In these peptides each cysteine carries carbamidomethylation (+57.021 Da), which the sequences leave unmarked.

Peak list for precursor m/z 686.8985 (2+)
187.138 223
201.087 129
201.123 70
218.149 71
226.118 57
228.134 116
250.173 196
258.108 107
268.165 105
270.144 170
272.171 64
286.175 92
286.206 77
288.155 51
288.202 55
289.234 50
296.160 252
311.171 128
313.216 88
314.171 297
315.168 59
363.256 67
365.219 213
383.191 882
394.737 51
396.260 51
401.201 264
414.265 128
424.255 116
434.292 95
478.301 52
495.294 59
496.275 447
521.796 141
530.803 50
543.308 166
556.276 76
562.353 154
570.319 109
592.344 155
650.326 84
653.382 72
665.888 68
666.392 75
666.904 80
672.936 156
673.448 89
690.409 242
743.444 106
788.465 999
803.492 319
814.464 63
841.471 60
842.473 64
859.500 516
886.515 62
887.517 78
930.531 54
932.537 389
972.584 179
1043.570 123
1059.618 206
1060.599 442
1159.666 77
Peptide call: (+42.01)-ASLSLAPVNIFKA (probable)
Modifications: acetylation on the N-terminus
Formula: C64H105N15O18
Calculated monoisotopic mass: 1371.7762 Da
Error: +4.5 ppm
Intensity explained: 56%
Cleavages seen: 9 of 12
Protein match: T-complex protein 1 subunit beta (CCT2, P78371)
Location: 2-14
Species: Homo sapiens
Measured neutral mass: 1371.782 Da
Stretches of unproven order: A1-S2, P7-V8, K12-A13
Matched peaks: y2 +KA = 218.149 | y3 +F = 365.219 | y4 +I = 478.301 | y5 +N = 592.344 | y7 +PV = 788.465 | y7^2 = 394.737 | y8 +A = 859.500 | y9 +L = 972.584 | y10 +S = 1059.618 | b2 +(+42.01)-AS = 201.087 | b3 +L = 314.171 | b4 +S = 401.201 | y2-NH3 = 201.123 | y8-NH3 = 842.473 | y10-NH3^2 = 521.796 | b3-H2O = 296.160 | b4-H2O = 383.191 | b5-H2O = 496.275 | a3 = 286.175 | int. NI = 228.134 | int. APV = 268.165 | int. SLS-H2O = 270.144 | int. SLS = 288.155 | int. PVN = 311.171 | int. PVNI = 424.255

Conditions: The sample was prepared from Homo sapiens. Conditions of this sample: strain: BT-474; material: cultured breast cancer cells; extract: full proteome, hydrophilic strong anion exchange fractionation; fraction: 5. MS2 fragmentation method: HCD.